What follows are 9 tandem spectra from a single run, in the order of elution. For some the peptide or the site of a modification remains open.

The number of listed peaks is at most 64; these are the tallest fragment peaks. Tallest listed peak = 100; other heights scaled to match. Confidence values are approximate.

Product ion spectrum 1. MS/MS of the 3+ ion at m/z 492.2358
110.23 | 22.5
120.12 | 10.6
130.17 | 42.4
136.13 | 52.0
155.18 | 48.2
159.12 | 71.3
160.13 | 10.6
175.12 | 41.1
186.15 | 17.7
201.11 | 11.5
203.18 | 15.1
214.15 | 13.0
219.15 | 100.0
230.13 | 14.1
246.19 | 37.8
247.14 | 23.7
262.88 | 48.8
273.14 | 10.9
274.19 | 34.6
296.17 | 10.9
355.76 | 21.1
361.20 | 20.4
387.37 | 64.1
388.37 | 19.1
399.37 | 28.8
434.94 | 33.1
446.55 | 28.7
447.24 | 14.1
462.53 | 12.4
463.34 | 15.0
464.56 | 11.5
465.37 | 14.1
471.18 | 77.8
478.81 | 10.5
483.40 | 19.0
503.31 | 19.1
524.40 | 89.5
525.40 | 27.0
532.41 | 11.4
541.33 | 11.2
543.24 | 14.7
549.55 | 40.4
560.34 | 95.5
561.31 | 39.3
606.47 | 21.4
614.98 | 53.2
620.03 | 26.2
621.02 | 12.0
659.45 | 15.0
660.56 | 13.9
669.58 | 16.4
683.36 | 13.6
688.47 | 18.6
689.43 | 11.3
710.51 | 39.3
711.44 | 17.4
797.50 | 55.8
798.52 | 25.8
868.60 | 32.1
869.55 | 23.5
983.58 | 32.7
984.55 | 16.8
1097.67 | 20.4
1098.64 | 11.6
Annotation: 110.23 (Imm-H), 120.12 (a1), 159.12 (Imm-W), 175.12 (y1), 219.15 (a2), 262.88 (y4++), 274.19 (y2), 355.76 (y5++), 387.37 (y3), 388.37 (y3 isotope), 399.37 (y6++), 434.94 (y7++), 483.40 (y8-H2O++), 524.40 (y4), 525.40 (y4 isotope), 549.55 (y9++), 614.98 (y10++), 710.51 (y5), 711.44 (y5 isotope), 797.50 (y6), 798.52 (y6 isotope), 868.60 (y7), 983.58 (y8), 984.55 (y8 isotope), 1097.67 (y9), 1098.64 (y9 isotope)
Top hit: M[Oxidation]VMNDASWHLVR
Chance of being right: 0.98
Molecular formula: C63H99N19O18S2
Cleavage: one end was not made by the enzyme
Order not shown by the fragments: M1-V2

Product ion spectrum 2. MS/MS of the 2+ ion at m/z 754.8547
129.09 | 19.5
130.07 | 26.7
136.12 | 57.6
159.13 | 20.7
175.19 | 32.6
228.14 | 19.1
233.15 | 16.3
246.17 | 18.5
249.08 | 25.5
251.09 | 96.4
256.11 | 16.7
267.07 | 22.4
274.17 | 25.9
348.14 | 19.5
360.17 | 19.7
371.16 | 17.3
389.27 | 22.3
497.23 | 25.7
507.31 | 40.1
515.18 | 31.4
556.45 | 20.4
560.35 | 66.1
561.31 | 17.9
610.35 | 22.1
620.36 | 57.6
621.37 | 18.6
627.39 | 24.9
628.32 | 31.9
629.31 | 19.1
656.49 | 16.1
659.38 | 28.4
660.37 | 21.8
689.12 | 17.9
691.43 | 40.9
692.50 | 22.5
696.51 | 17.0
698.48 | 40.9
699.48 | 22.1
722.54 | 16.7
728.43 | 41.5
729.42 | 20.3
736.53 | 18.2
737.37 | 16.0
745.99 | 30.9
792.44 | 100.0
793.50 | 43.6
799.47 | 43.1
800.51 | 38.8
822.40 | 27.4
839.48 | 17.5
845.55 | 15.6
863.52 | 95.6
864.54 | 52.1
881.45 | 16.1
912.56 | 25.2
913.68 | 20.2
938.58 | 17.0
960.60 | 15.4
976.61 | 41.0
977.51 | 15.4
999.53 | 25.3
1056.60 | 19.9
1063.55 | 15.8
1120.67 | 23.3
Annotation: 175.19 (y1), 246.17 (a3), 256.11 (b3-H2O), 274.17 (b3), 371.16 (b4-H2O), 389.27 (b4), 507.31 (y4), 515.18 (b6-H2O), 620.36 (y5), 621.37 (y5 isotope), 628.32 (b7-H2O), 691.43 (y6), 692.50 (y6 isotope), 745.99 (precursor-H2O++), 792.44 (y7), 793.50 (y7 isotope), 863.52 (y8), 864.54 (y8 isotope), 976.61 (y9), 977.51 (y9 isotope), 1063.55 (y10), 1120.67 (y11)
Top hit: N[Deamidated]GTDGSLATAINAM[Oxidation]R
Chance of being right: 0.98
Molecular formula: C59H101N19O25S
Order not shown by the fragments: N1-T3, N12-M14

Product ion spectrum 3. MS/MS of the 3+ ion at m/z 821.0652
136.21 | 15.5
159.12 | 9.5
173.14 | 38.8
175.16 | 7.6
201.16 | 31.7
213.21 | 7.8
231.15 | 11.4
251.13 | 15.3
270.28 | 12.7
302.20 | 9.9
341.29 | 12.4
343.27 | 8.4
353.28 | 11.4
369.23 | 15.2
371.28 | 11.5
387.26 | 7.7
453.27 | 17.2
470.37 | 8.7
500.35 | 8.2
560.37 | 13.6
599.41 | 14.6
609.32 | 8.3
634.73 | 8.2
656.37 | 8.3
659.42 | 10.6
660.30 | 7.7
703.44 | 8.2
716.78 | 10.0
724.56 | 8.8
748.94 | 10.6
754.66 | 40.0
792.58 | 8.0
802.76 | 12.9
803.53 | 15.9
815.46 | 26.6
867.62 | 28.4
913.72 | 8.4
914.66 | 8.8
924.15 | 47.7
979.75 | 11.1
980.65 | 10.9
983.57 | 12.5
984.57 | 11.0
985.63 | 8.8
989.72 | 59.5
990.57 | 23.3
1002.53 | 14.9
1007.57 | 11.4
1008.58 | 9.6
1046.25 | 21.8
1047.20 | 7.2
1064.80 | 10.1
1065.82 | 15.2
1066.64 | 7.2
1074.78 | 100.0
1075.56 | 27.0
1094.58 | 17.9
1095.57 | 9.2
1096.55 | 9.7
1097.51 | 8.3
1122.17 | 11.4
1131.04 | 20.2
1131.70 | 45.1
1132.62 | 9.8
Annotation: 173.14 (a2), 175.16 (y1), 201.16 (b2), 353.28 (b4-H2O), 371.28 (b4), 599.41 (y5-NH3), 634.73 (y11++), 703.44 (y6), 754.66 (y20+++), 867.62 (y15++), 924.15 (y16++), 989.72 (y17++), 1002.53 (y9), 1046.25 (y18++), 1074.78 (y19++), 1131.04 (y20++)
Top hit: SIIGLMIESNIHEGNQSSEQPR plus a sodium ion in place of a proton (+21.982 Da), site not determined
Chance of being right: 0.90

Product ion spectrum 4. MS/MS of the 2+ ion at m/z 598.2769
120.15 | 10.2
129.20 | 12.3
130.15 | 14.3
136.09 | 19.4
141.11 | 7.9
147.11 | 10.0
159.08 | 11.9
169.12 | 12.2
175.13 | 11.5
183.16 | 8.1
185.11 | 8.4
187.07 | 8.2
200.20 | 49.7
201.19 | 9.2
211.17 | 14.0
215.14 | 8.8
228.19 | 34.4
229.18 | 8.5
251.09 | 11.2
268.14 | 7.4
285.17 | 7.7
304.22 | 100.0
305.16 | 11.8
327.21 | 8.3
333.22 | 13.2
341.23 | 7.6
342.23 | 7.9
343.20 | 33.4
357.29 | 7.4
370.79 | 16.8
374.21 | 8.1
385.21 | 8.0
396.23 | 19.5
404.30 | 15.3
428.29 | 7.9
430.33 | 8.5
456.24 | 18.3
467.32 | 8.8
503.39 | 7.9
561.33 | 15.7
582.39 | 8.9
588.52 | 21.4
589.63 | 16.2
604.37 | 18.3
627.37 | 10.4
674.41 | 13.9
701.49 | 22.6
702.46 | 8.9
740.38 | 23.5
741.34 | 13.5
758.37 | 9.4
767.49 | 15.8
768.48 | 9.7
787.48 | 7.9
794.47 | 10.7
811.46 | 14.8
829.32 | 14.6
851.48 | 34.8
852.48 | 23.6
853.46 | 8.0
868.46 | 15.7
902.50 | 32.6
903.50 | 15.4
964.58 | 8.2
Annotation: 175.13 (y1), 200.20 (a2), 211.17 (b2-NH3), 228.19 (b2), 304.22 (y2), 343.20 (b3), 370.79 (y6++), 428.29 (a4), 456.24 (b4), 627.37 (y5), 740.38 (y6), 741.34 (y6 isotope), 853.46 (y7)
Top hit: NLDLIM[+31.9898]GCER
Chance of being right: 0.20
Could also be: NLDLIMGC[+31.9898]ER - 0.20
The fragments leave the site open.

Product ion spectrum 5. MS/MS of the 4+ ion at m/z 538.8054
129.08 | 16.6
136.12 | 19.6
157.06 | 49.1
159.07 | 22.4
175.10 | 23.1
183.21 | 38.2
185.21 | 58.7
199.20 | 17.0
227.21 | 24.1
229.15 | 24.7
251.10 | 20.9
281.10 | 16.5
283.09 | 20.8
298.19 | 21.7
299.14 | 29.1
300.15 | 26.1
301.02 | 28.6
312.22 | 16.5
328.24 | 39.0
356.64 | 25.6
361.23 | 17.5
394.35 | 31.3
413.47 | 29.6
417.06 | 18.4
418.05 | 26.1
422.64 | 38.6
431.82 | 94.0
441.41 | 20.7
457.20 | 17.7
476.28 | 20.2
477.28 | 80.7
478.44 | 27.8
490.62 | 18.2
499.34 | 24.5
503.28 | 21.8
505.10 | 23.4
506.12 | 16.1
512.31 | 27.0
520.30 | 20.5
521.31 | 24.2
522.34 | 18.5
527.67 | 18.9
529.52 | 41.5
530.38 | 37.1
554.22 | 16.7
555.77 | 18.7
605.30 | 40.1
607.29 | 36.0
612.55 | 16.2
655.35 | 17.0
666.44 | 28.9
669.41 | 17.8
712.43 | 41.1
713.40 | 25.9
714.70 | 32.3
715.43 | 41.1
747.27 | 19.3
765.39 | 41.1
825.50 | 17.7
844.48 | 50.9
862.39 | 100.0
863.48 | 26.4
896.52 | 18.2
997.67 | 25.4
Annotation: 157.06 (y1-H2O or y2++), 159.07 (b2), 175.10 (y1), 312.22 (y2), 328.24 (y5++), 413.47 (y7++), 441.41 (y3), 499.34 (y9++), 512.31 (b10-H2O++), 521.31 (b10++), 554.22 (y4), 555.77 (y10++), 605.30 (b6), 612.55 (y11++), 655.35 (y5), 712.43 (y6), 825.50 (y7), 896.52 (y8), 997.67 (y9)
Top hit: SANKGM[Oxidation]PILLLTALGTIEHR with an M+1 precursor
Chance of being right: 0.98
Molecular formula: C94H163N27O28S
Order not shown by the fragments: S1-A2, N3-M6, P7-L9

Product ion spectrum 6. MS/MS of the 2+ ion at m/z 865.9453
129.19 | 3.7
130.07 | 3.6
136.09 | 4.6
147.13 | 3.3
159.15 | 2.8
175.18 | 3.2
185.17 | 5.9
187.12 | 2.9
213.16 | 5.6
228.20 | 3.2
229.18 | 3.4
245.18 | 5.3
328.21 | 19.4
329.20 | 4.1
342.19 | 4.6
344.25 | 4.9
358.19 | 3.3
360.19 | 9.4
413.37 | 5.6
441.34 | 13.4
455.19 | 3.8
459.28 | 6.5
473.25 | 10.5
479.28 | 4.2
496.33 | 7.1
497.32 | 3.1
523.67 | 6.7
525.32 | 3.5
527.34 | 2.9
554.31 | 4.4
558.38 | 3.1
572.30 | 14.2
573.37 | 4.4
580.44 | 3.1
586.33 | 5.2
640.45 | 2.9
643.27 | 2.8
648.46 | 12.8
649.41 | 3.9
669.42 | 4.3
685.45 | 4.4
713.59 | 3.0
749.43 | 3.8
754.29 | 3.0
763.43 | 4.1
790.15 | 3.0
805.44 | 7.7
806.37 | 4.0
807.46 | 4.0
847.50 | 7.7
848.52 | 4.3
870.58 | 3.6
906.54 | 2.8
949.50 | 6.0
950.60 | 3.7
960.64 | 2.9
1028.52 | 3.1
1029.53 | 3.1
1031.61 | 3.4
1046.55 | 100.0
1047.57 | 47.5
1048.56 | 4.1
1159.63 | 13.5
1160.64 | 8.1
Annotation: 175.18 (y1), 185.17 (a2), 213.16 (b2), 328.21 (b3), 413.37 (a4), 441.34 (b4), 554.31 (b5-H2O), 572.30 (b5), 580.44 (y11++), 648.46 (y6), 649.41 (y6 isotope), 685.45 (b6), 763.43 (y7), 949.50 (y9), 1028.52 (y10-H2O), 1029.53 (y10-NH3), 1046.55 (y10), 1047.57 (y10 isotope), 1159.63 (y11), 1160.64 (y11 isotope)
Top hit: VLDLMLPGEDGLSICR
Chance of being right: 0.90

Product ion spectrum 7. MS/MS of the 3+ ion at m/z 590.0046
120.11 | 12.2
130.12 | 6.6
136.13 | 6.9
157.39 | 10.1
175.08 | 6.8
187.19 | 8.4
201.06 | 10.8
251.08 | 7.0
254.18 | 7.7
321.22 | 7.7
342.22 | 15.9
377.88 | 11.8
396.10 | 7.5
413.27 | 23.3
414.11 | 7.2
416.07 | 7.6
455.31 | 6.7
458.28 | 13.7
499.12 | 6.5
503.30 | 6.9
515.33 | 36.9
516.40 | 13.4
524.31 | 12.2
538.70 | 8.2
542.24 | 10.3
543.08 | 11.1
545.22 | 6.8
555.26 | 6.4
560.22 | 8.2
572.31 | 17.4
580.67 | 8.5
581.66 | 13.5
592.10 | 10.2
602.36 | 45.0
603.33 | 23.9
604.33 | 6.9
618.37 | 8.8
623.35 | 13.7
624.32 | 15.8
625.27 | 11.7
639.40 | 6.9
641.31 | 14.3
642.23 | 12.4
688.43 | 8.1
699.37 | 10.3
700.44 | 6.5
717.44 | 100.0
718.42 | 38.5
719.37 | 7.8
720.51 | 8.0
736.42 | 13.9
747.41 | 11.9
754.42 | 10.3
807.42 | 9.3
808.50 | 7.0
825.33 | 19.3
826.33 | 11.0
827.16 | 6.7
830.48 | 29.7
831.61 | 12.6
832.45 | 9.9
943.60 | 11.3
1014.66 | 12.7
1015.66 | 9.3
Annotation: 201.06 (b2), 396.10 (b4-H2O), 413.27 (b8++), 458.28 (y4), 515.33 (y5), 516.40 (y5 isotope), 524.31 (b5-H2O), 542.24 (b5), 602.36 (y6), 603.33 (y6 isotope), 618.37 (b12-H2O++), 623.35 (b6-H2O), 624.32 (b6-NH3), 641.31 (b6), 699.37 (y7-H2O), 717.44 (y7), 718.42 (y7 isotope), 736.42 (b7-H2O), 754.42 (b7), 807.42 (b8-H2O), 830.48 (y8), 831.61 (y8 isotope), 943.60 (y9), 1014.66 (y10), 1015.66 (y10 isotope)
Top hit: EAVNQVIALLDSGALRV
Chance of being right: 0.99
Molecular formula: C77H134N22O25
Cleavage: one end was not made by the enzyme
Order not shown by the fragments: E1-A2, V3-Q5, A14-V17

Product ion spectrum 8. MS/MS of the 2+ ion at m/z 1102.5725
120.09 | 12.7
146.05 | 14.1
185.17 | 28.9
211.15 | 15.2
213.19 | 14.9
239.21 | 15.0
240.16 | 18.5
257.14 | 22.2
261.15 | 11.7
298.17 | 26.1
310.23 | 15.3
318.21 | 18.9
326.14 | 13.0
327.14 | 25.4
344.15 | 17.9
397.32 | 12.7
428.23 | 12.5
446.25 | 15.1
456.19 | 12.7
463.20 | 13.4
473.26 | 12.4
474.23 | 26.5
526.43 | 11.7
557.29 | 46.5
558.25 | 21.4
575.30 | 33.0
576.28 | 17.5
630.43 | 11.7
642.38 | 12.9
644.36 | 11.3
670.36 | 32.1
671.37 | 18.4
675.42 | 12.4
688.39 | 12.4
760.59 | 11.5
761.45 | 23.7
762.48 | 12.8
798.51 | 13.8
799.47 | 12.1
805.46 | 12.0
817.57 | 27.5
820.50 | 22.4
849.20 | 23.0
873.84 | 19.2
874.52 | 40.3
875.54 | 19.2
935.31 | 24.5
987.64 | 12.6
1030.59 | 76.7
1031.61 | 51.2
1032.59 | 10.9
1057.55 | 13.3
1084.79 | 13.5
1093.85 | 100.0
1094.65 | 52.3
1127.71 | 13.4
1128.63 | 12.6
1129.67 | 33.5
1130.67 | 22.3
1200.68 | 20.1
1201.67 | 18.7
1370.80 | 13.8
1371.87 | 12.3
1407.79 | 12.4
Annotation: 120.09 (Imm-F), 239.21 (b2-H2O), 240.16 (b2-NH3), 257.14 (b2), 318.21 (y2), 326.14 (b3-H2O), 327.14 (b3-NH3), 344.15 (b3), 463.20 (a4), 473.26 (b4-H2O), 474.23 (b4-NH3), 575.30 (b5-NH3), 688.39 (b6-NH3), 761.45 (y6), 762.48 (y6 isotope), 874.52 (y7), 875.54 (y7 isotope), 1030.59 (y9), 1031.61 (y9 isotope), 1057.55 (b10-H2O), 1093.85 (precursor-H2O++), 1129.67 (y10), 1130.67 (y10 isotope), 1200.68 (y11), 1201.67 (y11 isotope), 1370.80 (y13), 1371.87 (y13 isotope)
Top hit: QQSFTIEGLAVGVIRN[Deamidated]GDWL
Chance of being right: 0.85
Molecular formula: C99H154N26O31
Order not shown by the fragments: F4-E7, G8-L9, G12-V13, R15-D18, W19-L20

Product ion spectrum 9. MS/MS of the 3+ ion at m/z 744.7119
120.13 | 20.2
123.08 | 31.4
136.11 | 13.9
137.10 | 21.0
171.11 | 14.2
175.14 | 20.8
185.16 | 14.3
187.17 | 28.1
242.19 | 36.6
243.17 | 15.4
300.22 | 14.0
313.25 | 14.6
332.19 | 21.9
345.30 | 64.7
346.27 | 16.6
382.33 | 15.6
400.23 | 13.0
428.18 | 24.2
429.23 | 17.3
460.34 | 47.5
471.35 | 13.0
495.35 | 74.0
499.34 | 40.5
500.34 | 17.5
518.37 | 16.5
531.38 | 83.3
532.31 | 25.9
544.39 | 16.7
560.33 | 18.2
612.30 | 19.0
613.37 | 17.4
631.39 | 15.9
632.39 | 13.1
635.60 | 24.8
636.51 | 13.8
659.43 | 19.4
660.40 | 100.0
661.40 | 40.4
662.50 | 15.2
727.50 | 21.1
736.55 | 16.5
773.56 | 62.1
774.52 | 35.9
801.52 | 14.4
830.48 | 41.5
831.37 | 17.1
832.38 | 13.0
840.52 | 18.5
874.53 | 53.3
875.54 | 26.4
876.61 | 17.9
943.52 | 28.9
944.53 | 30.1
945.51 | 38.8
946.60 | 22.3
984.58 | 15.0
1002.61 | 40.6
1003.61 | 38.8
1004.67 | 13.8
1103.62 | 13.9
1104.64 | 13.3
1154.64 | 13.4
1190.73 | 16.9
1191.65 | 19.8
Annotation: 175.14 (y1), 242.19 (b3), 313.25 (b4), 345.30 (y3), 428.18 (b5), 460.34 (y4), 471.35 (a6), 499.34 (b6), 500.34 (b6 isotope), 531.38 (y5), 532.31 (y5 isotope), 612.30 (b7), 635.60 (b14-H2O++), 660.40 (y6), 661.40 (y6 isotope), 773.56 (y7), 774.52 (y7 isotope), 830.48 (b9), 831.37 (b9 isotope), 874.53 (y8), 875.54 (y8 isotope), 943.52 (b10), 944.53 (b20++), 945.51 (y9), 946.60 (y9 isotope), 984.58 (y10-H2O), 1002.61 (y10), 1103.62 (y11), 1190.73 (y12)
Top hit: AGLADAICDLVSTGATLEAN[+0.9840]GLR
Chance of being right: 0.90

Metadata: Digestion protease: trypsin. The instrument in this experiment was Orbitrap Fusion; ions were fragmented by HCD. Low-resolution MS/MS; allow 0.5 m/z on fragment masses.